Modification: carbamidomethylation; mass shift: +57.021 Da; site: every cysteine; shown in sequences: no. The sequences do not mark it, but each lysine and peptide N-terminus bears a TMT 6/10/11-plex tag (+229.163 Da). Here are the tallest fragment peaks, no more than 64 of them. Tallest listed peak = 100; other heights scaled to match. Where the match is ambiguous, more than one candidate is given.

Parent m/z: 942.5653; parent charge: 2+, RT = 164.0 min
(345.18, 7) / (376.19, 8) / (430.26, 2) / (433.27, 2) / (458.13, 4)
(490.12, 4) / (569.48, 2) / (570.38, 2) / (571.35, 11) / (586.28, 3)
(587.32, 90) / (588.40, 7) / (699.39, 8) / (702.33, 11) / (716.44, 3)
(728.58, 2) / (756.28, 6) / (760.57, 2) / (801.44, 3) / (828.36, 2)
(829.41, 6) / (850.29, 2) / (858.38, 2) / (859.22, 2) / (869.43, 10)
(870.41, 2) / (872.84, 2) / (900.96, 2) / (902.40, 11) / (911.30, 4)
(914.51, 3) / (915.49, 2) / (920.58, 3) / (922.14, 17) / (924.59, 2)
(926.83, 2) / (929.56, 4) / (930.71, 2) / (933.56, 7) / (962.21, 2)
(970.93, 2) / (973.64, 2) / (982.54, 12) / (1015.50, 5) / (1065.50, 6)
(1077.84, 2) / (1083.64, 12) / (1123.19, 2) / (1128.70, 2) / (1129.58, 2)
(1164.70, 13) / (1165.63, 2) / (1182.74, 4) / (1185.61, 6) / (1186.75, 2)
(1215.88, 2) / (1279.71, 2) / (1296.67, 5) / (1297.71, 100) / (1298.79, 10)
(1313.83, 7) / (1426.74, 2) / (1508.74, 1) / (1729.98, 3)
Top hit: DLIQGLLTVDPNK
Estimated confidence: high
Modifications: only the fixed ones; Elemental formula: C79[13C]8H148N18[15N]2O25; Calculated monoisotopic mass: 1883.1134 Da; Mass error: +1.4 ppm; Share of listed intensity explained: 82%; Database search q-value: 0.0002; Protein: Ribosomal protein S6 kinase alpha-5 (RPS6KA5, O75582); Protein positions: 662-674; Species: Homo sapiens; Precursor neutral mass: 1883.116 Da; Order not fixed by the main ion series: none
Annotation: b1 345.18, y1 376.19, a2 430.26, b2 458.13, y2 490.12, b3 571.35, y3 587.32, y3 13C 588.40, b4 699.39, y4 702.33, b5 756.28, y5 801.44, b6 869.43, b6 13C 870.41, y6 902.40, parent-H2O++ 933.56, b7 982.54, y7 1015.50, b8-H2O 1065.50, b8 1083.64, y8 1128.70, y8 13C 1129.58, b9-H2O 1164.70, b9 1182.74, y9 1185.61, y9 13C 1186.75, b10-H2O 1279.71, y10-NH3 1296.67, b10 1297.71, b10 13C 1298.79, y10 1313.83, y11 1426.74, b12 1508.74

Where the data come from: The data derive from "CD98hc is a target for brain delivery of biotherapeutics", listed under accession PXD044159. In terms of species, the sample is from Homo sapiens. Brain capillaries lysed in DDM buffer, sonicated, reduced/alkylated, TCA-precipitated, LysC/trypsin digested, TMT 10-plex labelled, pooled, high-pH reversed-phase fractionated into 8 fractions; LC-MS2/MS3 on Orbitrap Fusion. The peptides come from proteins digested with trypsin. Instrument used: Orbitrap Fusion. Fragmentation used: CID. Fragment tolerance: 0.5 m/z.